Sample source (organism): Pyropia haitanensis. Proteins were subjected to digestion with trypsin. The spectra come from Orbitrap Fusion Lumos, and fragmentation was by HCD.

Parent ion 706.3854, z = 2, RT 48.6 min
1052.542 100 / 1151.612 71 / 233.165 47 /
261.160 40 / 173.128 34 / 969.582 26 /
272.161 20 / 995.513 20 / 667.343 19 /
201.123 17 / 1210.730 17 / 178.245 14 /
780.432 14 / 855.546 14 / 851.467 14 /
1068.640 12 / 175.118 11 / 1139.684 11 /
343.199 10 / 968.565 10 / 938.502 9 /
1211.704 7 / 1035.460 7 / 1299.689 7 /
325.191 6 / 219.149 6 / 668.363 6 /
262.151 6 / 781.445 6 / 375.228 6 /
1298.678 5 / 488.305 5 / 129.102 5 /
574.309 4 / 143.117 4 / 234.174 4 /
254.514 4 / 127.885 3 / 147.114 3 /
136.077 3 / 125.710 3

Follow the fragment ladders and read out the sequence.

Taking the precursor at m/z 706.3854 with its charge of 2+, we get a neutral mass of 1410.756 Da.

y series, read from the C-terminus, beginning at water plus a proton (19.018):
y1 175.118: +156.100 = R
y(n) 667.343: +492.225 = an open gap
y(n) 780.432: +113.089 = L/I
y(n) 851.467: +71.035 = A
y(n) 938.502: +87.035 = S
y(n) 1052.542: +114.040 = a mass that would fit N, or G + G
y(n) 1151.612: +99.070 = V
y(n) 1298.678: +147.066 = F
MH+ minus the last y ion: 113.09 = L/I

b ladder from the N-terminus, baseline proton = 1.007:
b2 261.160: +260.153 = a gap that fits F + L/I (order open)
b(n) 995.513: +734.353 = an open gap
Final b -> MH+ less water: 398.24 = an open gap

Across the two ladders, b 995.513 to the complement of y 667.343: 250.09 = a gap that fits C + F, or S + Y (order open)
Across the two ladders, b 995.513 to the complement of y 175.118: 242.14 = a gap that fits E + L/I, or K + N (order open)

Partial sequence: LFV[114.040]SAL[250.09][242.14]R. Any L could be I.

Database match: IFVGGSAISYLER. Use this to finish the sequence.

Gap 114.040 -> GG (114.043)
Gap 250.09 -> SY (250.095)
Gap 242.14 -> LE (242.127)
Total: 1410.751 Da calculated, 1410.756 Da from the precursor.

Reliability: 99%
Peak annotations:
m/z 1052.542: y10
m/z 1151.612: y11
m/z 233.165: a2
m/z 261.160: b2
m/z 173.128: internal-IS-28
m/z 272.161: internal-SAI
m/z 995.513: b10
m/z 667.343: y5
m/z 201.123: internal-IS
m/z 780.432: y6
m/z 851.467: y7
m/z 175.118: y1
m/z 938.502: y8
m/z 1299.689: y12 isotope
m/z 1298.678: y12
m/z 136.077: imm Y